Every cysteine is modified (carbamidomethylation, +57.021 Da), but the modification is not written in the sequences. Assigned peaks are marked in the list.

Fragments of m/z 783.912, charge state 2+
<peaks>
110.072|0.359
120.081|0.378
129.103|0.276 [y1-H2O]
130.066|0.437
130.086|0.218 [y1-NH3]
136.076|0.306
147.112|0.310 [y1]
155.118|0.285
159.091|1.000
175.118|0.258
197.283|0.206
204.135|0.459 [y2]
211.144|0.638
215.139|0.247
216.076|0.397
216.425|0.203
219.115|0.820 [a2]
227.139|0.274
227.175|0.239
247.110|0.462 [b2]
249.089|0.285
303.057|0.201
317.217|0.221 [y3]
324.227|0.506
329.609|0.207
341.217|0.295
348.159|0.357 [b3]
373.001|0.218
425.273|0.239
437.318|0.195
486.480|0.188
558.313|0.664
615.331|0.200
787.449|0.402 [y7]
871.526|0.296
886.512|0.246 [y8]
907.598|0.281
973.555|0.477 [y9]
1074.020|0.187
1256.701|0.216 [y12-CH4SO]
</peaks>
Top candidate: M(ox)VTM(ox)VSVLEDLIGK
Estimated probability: 99%
Modifications: oxidation on M1 and oxidation on M4
Formula: C67H119N15O23S2
Calculated mass: 1565.8045 Da
Intensity explained: 33%
Backbone bonds with an ion: 8 of 13
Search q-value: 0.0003
Source protein: CDK5 regulatory subunit-associated protein 3 (CDK5RAP3, Q96JB5)
Precursor neutral mass: 1565.809 Da
Order not fixed by the main ion series: M1-V2, M4-V5, L8-L11

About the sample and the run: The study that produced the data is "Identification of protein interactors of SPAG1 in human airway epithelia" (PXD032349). The sample is from Homo sapiens. The enzyme used for digestion was trypsin. Instrument = Q Exactive HF; fragmentation = HCD.